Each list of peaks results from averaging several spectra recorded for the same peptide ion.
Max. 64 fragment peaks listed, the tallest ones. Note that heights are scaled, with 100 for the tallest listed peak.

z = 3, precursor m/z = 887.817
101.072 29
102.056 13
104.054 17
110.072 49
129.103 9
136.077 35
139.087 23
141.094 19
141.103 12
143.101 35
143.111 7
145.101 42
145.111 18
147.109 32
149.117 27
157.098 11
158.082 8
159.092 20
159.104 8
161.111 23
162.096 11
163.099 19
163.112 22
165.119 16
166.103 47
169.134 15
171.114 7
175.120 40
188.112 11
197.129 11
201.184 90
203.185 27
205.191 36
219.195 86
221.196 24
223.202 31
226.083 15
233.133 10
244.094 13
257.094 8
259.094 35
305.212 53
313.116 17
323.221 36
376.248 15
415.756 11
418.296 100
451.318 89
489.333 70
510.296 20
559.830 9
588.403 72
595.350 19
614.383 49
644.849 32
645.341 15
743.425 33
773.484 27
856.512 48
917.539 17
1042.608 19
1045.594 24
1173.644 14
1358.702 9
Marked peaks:
mz,ion
101.07,imm. Q
102.06,imm. E
104.05,imm. M
136.08,imm. Y
305.21,tag ion
418.30,b1
451.32,y1
489.33,b2
588.40,b3
614.38,y2
743.43,y3
773.48,b5
856.51,y4
917.54,b7
1042.61,y6
1045.59,b8
1173.64,y7
Peptide call: [+304.2054]-LAVGQGSQNESLMSVIEYK[+304.2054] 99%
Mods: an iTRAQ 8-plex tag on the N-terminus and an iTRAQ 8-plex tag on K19; Elemental formula: C102[13C]14H193N29[15N]2O37S; Calculated monoisotopic mass: 2660.4305 Da; Intensity explained: 39%; Backbone bonds with an ion: 12 of 18; Taxon: Escherichia coli; Residues whose order the peaks leave open: G4-Q5, G6-S7, N9-L12, S14-V15

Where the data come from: The sample material stems from Escherichia coli. Precursor fragmentation: HCD.